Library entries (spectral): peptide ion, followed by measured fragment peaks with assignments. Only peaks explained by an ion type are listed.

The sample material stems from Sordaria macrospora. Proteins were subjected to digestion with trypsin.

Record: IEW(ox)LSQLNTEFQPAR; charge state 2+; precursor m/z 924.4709
(175.119,164) <y1>, (215.139,223) <a2>, (216.098,71) <int SQ>,
(226.119,52) <int QP>, (243.134,276) <b2>, (288.170,73) <int W(ox)L-CO>,
(297.156,44) <int QPA>, (314.113,84) <int EW(ox)-H2O>, (316.165,52) <int W(ox)L>,
(326.182,60) <y3-NH3>, (329.181,60) <int LSQ>, (332.123,105) <int EW(ox)>,
(343.208,604) <y3>, (427.198,101) <b3-H2O>, (445.209,283) <b3>,
(471.267,186) <y4>, (558.292,83) <b4>, (618.337,251) <y5>,
(747.380,161) <y6>, (794.398,226) <y13-H2O++>, (848.426,268) <y7>,
(945.438,128) <y8-NH3>, (962.472,929) <y8>, (1058.531,55) <y9-NH3>,
(1075.556,722) <y9>, (1186.588,138) <y10-NH3>, (1203.619,217) <y10>,
(1273.616,296) <y11-NH3>, (1290.643,999) <y11>, (1403.727,221) <y12>,
(1404.730,300) <y12 13C>, (1588.789,137) <y13-NH3>
ID confidence: probable, 90%

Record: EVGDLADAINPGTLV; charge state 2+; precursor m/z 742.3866
(201.123,384) <a2>, (211.107,210) <b2-H2O>, (229.119,98) <b2>,
(231.170,458) <y2>, (238.119,651) <int PGT-H2O>, (256.130,397) <int PGT>,
(258.109,78) <int ADA>, (286.142,99) <b3>, (369.214,214) <int PGTL>,
(383.151,568) <b4-H2O>, (415.184,95) <int DLAD>, (468.287,563) <y5-H2O>,
(486.292,999) <y5>, (496.241,366) <b5-H2O>, (514.246,101) <b5>,
(567.279,197) <b6-H2O>, (600.336,134) <y6>, (682.303,186) <b7-H2O>,
(753.341,243) <b8-H2O>, (771.347,424) <b8>, (884.430,445) <b9>,
(998.477,334) <b10>
ID confidence: confident, 99%

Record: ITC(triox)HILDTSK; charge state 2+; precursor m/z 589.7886
(84.081,149) <K-NH3 immonium>, (86.097,606) <L/I immonium>, (110.072,175) <H immonium>,
(129.102,269) <y1-H2O>, (130.086,106) <y1-NH3>, (147.113,283) <y1>,
(187.144,167) <a2>, (189.087,20) <int TS>, (215.138,82) <b2>,
(217.082,29) <int DT>, (223.155,59) <int HI-CO>, (234.145,369) <y2>,
(251.150,52) <int HI>, (261.065,29) <int C(triox)H-CO>, (289.060,77) <int C(triox)H>,
(317.182,16) <y3-H2O>, (335.192,557) <y3>, (390.107,63) <int TC(triox)H>,
(402.143,97) <int C(triox)HI>, (407.226,164) <y7++>, (432.208,119) <y4-H2O>,
(433.192,18) <y4-NH3>, (450.219,999) <y4>, (475.196,168) <a4>,
(479.259,43) <int HILD>, (482.721,75) <y8++>, (485.183,27) <b4-H2O>,
(503.191,504) <b4>, (515.231,41) <int C(triox)HIL>, (524.242,20) <y9-H2O++>,
(533.246,65) <y9++>, (545.297,68) <y5-H2O>, (563.303,773) <y5>,
(598.263,26) <b5-H2O>, (616.276,630) <b5>, (676.387,313) <y6>,
(701.364,102) <a6>, (729.361,137) <b6>, (813.446,170) <y7>,
(844.383,90) <b7>, (1065.496,85) <y9>
ID confidence: probable, 90%

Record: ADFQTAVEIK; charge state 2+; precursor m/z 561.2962
(84.045,27) <E-H2O immonium>, (84.081,40) <K-NH3 immonium>, (86.097,146) <L/I immonium>,
(101.071,70) <Q immonium>, (120.081,999) <F immonium>, (129.102,100) <y1-H2O>,
(130.087,86) <y1-NH3>, (147.113,180) <y1>, (159.076,108) <a2>,
(173.092,34) <int TA>, (187.071,178) <b2>, (201.124,46) <int VE-CO>,
(229.118,50) <int VE>, (235.107,112) <int DF-CO>, (260.197,256) <y2>,
(263.104,29) <int DF>, (272.161,49) <int TAV>, (276.134,207) <int FQ>,
(300.157,33) <int AVE>, (334.139,59) <b3>, (342.205,38) <int VEI>,
(371.229,144) <y3-H2O>, (389.239,143) <y3>, (401.203,115) <int TAVE>,
(488.308,126) <y4>, (545.234,21) <b5-H2O>, (559.345,232) <y5>,
(660.393,644) <y6>, (770.443,73) <y7-H2O>, (771.426,259) <y7-NH3>,
(788.456,180) <y7>, (917.508,23) <y8-H2O>, (935.519,114) <y8>,
(1050.547,19) <y9>
ID confidence: confident, 99%

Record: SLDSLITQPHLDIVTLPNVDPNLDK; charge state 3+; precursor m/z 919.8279
(212.103,54) <int PN>, (235.118,41) <int PH>, (298.140,52) <b3-H2O>,
(316.150,114) <b3>, (375.223,18) <y3>, (385.172,71) <b4-H2O>,
(403.183,52) <b4>, (426.198,63) <int PNVD>, (440.215,48) <int DPNL>,
(463.229,30) <int PHLD>, (488.266,47) <a5>, (498.255,65) <b5-H2O>,
(516.267,50) <b5>, (576.315,39) <int PHLDI>, (586.320,492) <y5>,
(611.339,33) <b6-H2O>, (675.382,34) <int PHLDIV>, (701.350,94) <y6>,
(758.414,49) <b14-NH3++>, (800.412,30) <y7>, (914.454,38) <y8>,
(950.508,28) <y17++>, (994.476,42) <y9-NH3>, (1005.521,40) <y18-H2O++>,
(1011.512,999) <y9>, (1112.605,65) <y20-H2O++>, (1124.580,67) <y10>,
(1225.646,116) <y11>, (1320.679,17) <b12>, (1324.691,31) <y12>,
(1552.807,39) <y14>, (1615.886,20) <b15-H2O>, (1616.849,30) <b15-NH3>,
(1900.004,31) <y17>, (2242.168,73) <y20>
ID confidence: confident, 99%